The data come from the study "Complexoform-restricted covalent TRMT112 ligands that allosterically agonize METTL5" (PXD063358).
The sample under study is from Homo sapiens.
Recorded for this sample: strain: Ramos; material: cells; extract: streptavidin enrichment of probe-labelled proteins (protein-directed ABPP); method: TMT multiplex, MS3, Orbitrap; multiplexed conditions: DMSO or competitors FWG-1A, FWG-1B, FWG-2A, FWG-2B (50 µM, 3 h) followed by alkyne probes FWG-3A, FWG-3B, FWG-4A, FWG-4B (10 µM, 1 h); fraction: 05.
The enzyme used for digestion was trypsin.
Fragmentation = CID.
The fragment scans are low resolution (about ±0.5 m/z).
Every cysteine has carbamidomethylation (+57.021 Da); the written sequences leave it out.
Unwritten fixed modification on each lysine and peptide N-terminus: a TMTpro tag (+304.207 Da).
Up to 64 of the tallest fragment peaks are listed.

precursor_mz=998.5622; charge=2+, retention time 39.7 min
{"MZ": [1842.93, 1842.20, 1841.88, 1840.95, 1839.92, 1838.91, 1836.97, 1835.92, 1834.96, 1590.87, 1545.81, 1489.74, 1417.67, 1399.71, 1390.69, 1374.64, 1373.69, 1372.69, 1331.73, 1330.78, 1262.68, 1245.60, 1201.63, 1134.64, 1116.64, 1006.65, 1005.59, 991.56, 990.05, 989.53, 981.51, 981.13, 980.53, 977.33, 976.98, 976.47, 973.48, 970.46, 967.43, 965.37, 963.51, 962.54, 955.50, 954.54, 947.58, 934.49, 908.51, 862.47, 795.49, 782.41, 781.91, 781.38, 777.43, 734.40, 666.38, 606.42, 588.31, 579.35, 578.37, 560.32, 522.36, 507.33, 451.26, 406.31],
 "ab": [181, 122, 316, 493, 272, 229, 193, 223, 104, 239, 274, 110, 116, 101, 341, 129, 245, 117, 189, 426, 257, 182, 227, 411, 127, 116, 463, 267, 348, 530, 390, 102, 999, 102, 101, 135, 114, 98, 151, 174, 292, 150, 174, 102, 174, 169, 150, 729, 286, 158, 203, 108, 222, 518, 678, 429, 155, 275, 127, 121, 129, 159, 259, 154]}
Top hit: TTVQQEPLESGAK (confidence 0.99)
Share of listed intensity explained: 60%
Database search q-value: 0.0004
Taxon: Homo sapiens
Measured neutral mass: 1995.110 Da
Order taken from the database: none
Fragment matches: [(406.31, "b1"), (451.26, "y1"), (507.33, "b2"), (522.36, "y2"), (578.37, "a3"), (579.35, "y3"), (588.31, "b3-H2O"), (606.42, "b3"), (666.38, "y4"), (734.40, "b4"), (777.43, "y5-H2O"), (795.49, "y5"), (862.47, "b5"), (908.51, "y6"), (963.51, "a6"), (973.48, "b6-H2O"), (989.53, "precursor-H2O 2+"), (991.56, "b6"), (1005.59, "y7"), (1006.65, "y7 iso1"), (1116.64, "y8-H2O"), (1134.64, "y8"), (1201.63, "b8"), (1262.68, "y9"), (1330.78, "b9"), (1331.73, "b9 iso1"), (1372.69, "y10-H2O"), (1373.69, "y10-NH3"), (1374.64, "y10-NH3 iso1"), (1390.69, "y10"), (1399.71, "b10-H2O"), (1417.67, "b10"), (1489.74, "y11"), (1545.81, "b12"), (1590.87, "y12")]